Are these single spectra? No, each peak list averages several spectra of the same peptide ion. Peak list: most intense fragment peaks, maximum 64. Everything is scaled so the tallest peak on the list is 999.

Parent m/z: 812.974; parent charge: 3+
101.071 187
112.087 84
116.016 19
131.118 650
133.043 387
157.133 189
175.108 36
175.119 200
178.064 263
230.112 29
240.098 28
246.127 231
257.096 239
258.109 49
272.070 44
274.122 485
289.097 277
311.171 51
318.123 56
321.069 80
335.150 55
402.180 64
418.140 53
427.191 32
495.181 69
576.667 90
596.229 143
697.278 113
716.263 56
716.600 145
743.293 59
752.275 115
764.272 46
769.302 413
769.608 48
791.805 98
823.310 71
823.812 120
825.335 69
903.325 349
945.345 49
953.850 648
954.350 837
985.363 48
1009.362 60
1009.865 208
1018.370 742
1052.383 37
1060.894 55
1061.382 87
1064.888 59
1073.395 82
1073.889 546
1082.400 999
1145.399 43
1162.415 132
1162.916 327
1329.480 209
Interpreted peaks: 175.12 = y1 | 335.15 = y2 | 495.18 = y3 | 596.23 = y4 | 697.28 = y5 | 825.34 = y6 | 985.36 = y7 | 1145.40 = y8 | 1329.48 = y10 | 743.29 = y11^2+ | 823.31 = y12^2+ | 903.33 = y13^2+ | 953.85 = y14^2+ | 1018.37 = y15^2+ | 1082.40 = y16^2+ | 1162.42 = y17^2+ | 274.12 = b2 | 402.18 = b3 | 318.12 = y2-NH3 | 945.35 = y14-NH3^2+ | 1009.36 = y15-H2O^2+ | 1009.87 = y15-NH3^2+ | 1073.40 = y16-H2O^2+ | 1073.89 = y16-NH3^2+ | 246.13 = a2 | 230.11 = internal QT | 240.10 = internal QE-H2O | 258.11 = internal QE | 289.10 = internal C[Carbamidomethyl]Q | 321.07 = internal C[Carbamidomethyl]C[Carbamidomethyl] | 418.14 = internal C[Carbamidomethyl]QE | 101.07 = imm. Q | 112.09 = imm. R-NH3 | 133.04 = imm. C(cam) | 823.81 = y12^2+ 13C | 954.35 = y14^2+ 13C | 1162.92 = y17^2+ 13C
Call: LC[Carbamidomethyl]QETC[Carbamidomethyl]C[Carbamidomethyl]RPSC[Carbamidomethyl]C[Carbamidomethyl]QTTC[Carbamidomethyl]C[Carbamidomethyl]R (confidence 99%)
Modifications: carbamidomethylation on C2, carbamidomethylation on C6, carbamidomethylation on C7, carbamidomethylation on C11, carbamidomethylation on C12, carbamidomethylation on C16 and carbamidomethylation on C17
Theoretical neutral mass: 2435.8990 Da
Share of listed intensity explained: 75%
Bonds covered: 16 of 17
Species: Homo sapiens
Residues whose order the peaks leave open: P9-S10

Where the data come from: The analysed material came from Homo sapiens. The fragments were produced by HCD.